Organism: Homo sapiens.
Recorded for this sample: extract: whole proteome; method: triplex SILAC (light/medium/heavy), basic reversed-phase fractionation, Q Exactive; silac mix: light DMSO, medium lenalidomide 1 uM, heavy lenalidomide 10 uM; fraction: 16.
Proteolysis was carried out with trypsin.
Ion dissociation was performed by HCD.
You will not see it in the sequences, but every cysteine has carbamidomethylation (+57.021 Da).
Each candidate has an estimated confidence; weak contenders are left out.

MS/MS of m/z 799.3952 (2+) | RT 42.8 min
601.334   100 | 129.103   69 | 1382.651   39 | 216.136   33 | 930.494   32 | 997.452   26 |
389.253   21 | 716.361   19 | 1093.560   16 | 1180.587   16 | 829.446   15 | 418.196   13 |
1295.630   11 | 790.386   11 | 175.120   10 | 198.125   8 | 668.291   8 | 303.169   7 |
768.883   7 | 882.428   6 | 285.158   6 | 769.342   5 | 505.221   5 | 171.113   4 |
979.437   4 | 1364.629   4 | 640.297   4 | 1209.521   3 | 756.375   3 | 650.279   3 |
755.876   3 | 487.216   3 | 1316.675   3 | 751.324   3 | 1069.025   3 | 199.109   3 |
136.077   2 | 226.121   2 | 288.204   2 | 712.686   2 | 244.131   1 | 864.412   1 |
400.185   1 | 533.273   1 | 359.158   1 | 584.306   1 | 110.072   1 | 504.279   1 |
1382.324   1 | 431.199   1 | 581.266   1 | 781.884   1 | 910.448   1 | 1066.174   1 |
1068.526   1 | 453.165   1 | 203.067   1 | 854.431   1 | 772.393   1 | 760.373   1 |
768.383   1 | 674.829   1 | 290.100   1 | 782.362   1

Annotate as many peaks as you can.
601.33 [y5], 1382.65 [y12], 216.14 [b2], 930.49 [y8], 997.45 [b9], 389.25 [y3], 716.36 [y6], 1093.56 [y9], 1180.59 [y10], 829.45 [y7], 418.20 [b4], 1295.63 [y11], 790.39 [parent-H2O^2+], 175.12 [y1], 198.13 [b2-H2O], 668.29 [b6], 303.17 [b3], 882.43 [b8], 285.16 [b3-H2O], 769.34 [b7], 979.44 [b9-H2O], 1364.63 [y12-H2O], 640.30 [a6], 1209.52 [b11], 756.38 [y13^2+ 13C], 650.28 [b6-H2O], 755.88 [y13^2+], 487.22 [b5-H2O], 751.32 [b7-H2O], 199.11 [b2-NH3], 136.08 [Y immonium], 288.20 [y2], 864.41 [b8-H2O], 400.19 [b4-H2O], 584.31 [y5-NH3], 504.28 [y4], 453.17 [int(SDSY)], 203.07 [int(SD)], 854.43 [a8], 290.10 [int(SDS)]

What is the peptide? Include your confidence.
SKSDSYTLDPDTLR, probability 0.99

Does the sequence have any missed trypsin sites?
After K2; 1 in total.